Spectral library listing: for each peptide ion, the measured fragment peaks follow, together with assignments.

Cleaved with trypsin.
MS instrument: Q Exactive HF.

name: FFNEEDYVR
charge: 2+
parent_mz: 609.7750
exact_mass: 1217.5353
productMz: [86.097, 87.056, 88.040, 101.071, 102.055, 110.071, 120.081, 129.102, 130.086, 136.076, 143.118, 147.113, 159.076, 175.119, 185.165, 186.087, 187.144, 189.087, 199.071, 200.139, 201.123, 213.160, 215.139, 216.097, 217.081, 217.097, 226.081, 226.118, 226.155, 228.135, 233.127, 235.108, 244.092, 244.165, 245.076, 257.161, 262.119, 263.101, 267.149, 274.187, 285.156, 295.145, 299.171, 314.098, 316.150, 332.117, 350.133, 370.245, 398.240, 437.251, 488.164, 542.330, 552.277, 598.301, 616.376, 641.393, 663.305, 681.319, 729.468, 740.472, 792.354, 810.362, 816.498, 877.439, 907.379, 924.404, 1007.505, 1054.447, 1071.472]
i: [152, 24, 17, 19, 19, 22, 999, 42, 14, 47, 20, 41, 13, 116, 50, 12, 25, 13, 14, 20, 23, 23, 19, 14, 28, 25, 15, 13, 21, 12, 16, 51, 40, 156, 14, 22, 20, 52, 248, 22, 25, 40, 13, 12, 16, 18, 23, 13, 15, 109, 12, 37, 72, 21, 17, 33, 13, 80, 13, 21, 19, 70, 23, 14, 61, 210, 22, 18, 46]
label: [null, "immonium N", "immonium D", null, "immonium E", null, "immonium F", null, null, "immonium Y", null, null, null, "y_1", null, null, null, null, null, null, null, null, null, "internal NE-CO", "internal ED-CO", null, "internal NE-H2O", null, null, null, null, null, "internal NE", null, "internal ED", "y_2-NH3", "internal FN", null, "a_2", "y_2", null, "b_2", null, null, null, null, null, null, null, "y_3", "internal NEED", null, "y_4", null, null, null, "y_5-H2O", "y_5", null, null, "y_6-H2O", "y_6", null, null, "y_7-NH3", "y_7", null, "y_8-NH3", "y_8"]
Reliability: confident, 99%